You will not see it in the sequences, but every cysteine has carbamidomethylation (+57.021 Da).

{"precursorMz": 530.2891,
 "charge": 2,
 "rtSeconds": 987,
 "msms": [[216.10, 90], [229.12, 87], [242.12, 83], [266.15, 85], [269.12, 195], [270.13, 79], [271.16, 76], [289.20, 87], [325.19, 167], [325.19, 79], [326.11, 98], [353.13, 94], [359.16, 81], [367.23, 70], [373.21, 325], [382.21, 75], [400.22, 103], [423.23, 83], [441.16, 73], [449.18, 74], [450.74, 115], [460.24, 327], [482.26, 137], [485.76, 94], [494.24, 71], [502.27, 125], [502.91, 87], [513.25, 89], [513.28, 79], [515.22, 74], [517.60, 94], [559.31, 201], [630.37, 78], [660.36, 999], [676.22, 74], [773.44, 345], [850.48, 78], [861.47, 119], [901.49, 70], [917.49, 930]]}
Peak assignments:
373.21,y3
460.24,y4
559.31,y5
660.36,y6
773.44,y7
917.49,y9
400.22,b5
450.74,y9-NH3++
485.76,y10-H2O++
269.12,b4-H2O
382.21,b5-H2O
216.10,internal AGS
Best candidate: AAGSITVSPEK, confident, 99%
Molecular formula: C45H78N12O17 | Explained intensity: 60% | Bond coverage: 6 of 10 | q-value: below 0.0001 | From protein: High-affinity zinc uptake system protein ZnuA (znuA, Q576K1) | Protein positions: 246-256 | Protein's organism: Brucella abortus

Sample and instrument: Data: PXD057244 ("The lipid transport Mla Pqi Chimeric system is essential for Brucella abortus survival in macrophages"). Sample species: Brucella abortus. Recorded for this sample: material: cell lysate; extract: Strep-tag affinity pull-down of MpcA (MagStrep XT beads). Digestion: trypsin. MS instrument: timsTOF Pro.